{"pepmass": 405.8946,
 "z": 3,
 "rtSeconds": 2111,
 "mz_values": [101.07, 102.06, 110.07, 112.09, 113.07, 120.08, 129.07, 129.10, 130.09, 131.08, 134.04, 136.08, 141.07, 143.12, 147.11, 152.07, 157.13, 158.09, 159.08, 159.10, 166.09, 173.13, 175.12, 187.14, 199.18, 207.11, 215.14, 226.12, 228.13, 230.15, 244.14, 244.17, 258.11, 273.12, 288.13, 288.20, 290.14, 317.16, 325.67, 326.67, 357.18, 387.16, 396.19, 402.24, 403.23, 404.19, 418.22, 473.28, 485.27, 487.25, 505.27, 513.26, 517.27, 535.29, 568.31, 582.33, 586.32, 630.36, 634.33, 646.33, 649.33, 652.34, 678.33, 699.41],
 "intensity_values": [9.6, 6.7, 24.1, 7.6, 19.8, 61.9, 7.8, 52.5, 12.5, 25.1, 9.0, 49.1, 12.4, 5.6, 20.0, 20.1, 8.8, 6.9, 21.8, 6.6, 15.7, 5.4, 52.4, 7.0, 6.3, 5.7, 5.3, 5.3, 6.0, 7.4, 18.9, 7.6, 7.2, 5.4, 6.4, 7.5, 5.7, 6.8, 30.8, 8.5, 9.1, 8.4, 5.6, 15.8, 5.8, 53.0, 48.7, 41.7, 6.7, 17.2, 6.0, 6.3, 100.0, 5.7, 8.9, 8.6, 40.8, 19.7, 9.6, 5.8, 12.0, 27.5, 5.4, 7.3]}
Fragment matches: 175.12 y(1); 290.14 y(2); 404.19 y(3); 517.27 y(4); 630.36 y(5); 230.15 b(2); 487.25 b(5); 586.32 b(6); 699.41 b(7); 158.09 y(1)-NH3; 273.12 y(2)-NH3; 387.16 y(3)-NH3; 568.31 b(6)-H2O; 258.11 int GAE; 357.18 int GAEV; 102.06 imm. E; 112.09 imm. R-NH3
Call: TKGAEVILNDR
Certainty: confident
Modified residues: none; Calculated mass: 1214.6619 Da; Intensity explained: 34%; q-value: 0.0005; Residues whose order the peaks leave open: T1-K2, G3-E5

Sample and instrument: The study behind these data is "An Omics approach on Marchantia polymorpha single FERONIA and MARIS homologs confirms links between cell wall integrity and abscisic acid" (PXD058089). The specimen is from Marchantia polymorpha. The sample: run type: fraction series; material: thallus with rhizoids; pooled conditions: Tak-1, Tak-2, Mpfer-1, Mpmri-1; extract: strong cation exchange fractionation; fraction: SCX fraction 8. Enzymatic digestion was performed using trypsin. Fragmentation was carried out by HCD, with Q Exactive Plus as the instrument.